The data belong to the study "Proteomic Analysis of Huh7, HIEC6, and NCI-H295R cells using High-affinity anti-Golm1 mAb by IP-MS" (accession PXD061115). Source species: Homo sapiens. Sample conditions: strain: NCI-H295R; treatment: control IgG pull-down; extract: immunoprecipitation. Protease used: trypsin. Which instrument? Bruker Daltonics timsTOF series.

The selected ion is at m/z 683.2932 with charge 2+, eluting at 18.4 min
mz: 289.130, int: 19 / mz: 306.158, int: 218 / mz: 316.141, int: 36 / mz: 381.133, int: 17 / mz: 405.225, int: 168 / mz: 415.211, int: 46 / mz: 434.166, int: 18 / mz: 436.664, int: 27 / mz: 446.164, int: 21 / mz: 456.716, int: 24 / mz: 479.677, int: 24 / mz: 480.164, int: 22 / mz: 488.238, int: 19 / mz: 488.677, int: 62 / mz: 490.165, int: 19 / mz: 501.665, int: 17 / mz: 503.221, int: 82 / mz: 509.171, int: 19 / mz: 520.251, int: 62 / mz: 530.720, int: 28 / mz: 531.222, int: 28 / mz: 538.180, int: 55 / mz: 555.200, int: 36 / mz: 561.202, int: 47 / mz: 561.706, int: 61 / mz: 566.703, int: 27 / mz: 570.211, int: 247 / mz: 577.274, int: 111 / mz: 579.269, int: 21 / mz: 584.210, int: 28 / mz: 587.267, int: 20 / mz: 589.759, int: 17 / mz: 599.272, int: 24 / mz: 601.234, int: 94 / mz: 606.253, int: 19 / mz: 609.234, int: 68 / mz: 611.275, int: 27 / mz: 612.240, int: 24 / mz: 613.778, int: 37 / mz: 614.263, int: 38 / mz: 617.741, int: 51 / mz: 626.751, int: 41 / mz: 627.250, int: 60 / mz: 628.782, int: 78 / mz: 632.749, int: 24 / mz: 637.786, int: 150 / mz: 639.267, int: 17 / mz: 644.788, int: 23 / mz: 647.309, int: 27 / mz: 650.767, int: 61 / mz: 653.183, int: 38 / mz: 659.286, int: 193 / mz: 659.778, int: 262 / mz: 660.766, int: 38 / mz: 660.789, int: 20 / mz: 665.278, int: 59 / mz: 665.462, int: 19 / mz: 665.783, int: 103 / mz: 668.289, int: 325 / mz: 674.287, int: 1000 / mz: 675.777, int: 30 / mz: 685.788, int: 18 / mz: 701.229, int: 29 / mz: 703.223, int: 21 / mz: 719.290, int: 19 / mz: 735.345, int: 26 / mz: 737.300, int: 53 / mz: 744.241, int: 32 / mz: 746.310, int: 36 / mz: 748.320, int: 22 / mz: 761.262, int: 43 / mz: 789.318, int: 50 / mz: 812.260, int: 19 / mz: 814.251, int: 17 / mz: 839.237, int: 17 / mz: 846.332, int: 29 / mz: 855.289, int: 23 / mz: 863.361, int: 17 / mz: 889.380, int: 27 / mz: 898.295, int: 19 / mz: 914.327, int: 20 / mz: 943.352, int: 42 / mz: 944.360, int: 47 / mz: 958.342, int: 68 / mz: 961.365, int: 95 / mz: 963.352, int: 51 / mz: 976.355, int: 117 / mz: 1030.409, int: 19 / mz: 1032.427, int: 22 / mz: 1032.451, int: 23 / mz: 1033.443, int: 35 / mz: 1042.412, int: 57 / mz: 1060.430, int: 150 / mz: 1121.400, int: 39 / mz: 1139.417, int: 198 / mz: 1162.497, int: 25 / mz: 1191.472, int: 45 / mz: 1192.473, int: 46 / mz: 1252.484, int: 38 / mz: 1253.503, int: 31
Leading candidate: unidentified
Observed mass: 1364.572 Da